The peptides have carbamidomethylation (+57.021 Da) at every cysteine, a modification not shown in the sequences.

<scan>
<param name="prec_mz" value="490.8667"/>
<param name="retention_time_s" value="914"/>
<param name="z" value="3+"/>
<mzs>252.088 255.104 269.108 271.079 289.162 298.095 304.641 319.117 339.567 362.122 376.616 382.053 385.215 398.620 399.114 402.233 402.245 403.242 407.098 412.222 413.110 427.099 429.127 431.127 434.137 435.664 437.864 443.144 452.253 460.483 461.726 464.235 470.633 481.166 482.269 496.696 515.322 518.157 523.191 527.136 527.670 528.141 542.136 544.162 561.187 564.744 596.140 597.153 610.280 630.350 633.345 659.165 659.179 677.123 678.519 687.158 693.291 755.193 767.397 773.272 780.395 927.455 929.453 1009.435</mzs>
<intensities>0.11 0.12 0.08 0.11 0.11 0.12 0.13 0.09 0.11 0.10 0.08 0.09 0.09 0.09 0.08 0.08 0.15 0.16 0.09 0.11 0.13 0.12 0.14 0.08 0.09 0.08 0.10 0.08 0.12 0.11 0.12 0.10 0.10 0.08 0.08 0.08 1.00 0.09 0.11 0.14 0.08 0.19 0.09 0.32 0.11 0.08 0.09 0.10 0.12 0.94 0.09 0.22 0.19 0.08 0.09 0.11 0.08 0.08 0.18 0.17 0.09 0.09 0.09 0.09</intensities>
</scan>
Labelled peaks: y2 +NR = 289.162; y3 +L = 402.245; y4 +L = 515.322; y5 +D = 630.350; y7 +CH = 927.455; y7++ = 464.235; b2 +CH = 298.095; b4 +MD = 544.162; y3-NH3 = 385.215
Best hit: CHMDCHDLLNR [0.99]
Mods: only the fixed ones | Chemical formula: C57H91N21O19S3 | Precursor mass error: -12.2 ppm | Explained intensity: 33% | Backbone bonds with an ion: 6 of 10 | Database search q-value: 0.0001 | Precursor neutral mass: 1469.578 Da

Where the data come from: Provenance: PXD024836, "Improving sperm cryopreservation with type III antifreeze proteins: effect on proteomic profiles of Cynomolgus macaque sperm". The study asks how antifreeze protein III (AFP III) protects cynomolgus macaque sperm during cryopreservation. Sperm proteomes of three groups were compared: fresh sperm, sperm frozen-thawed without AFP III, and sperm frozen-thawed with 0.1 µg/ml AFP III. Sample conditions: organism: Macaca fascicularis; material: sperm. enzyme=trypsin. Note that the instrument was timsTOF Pro.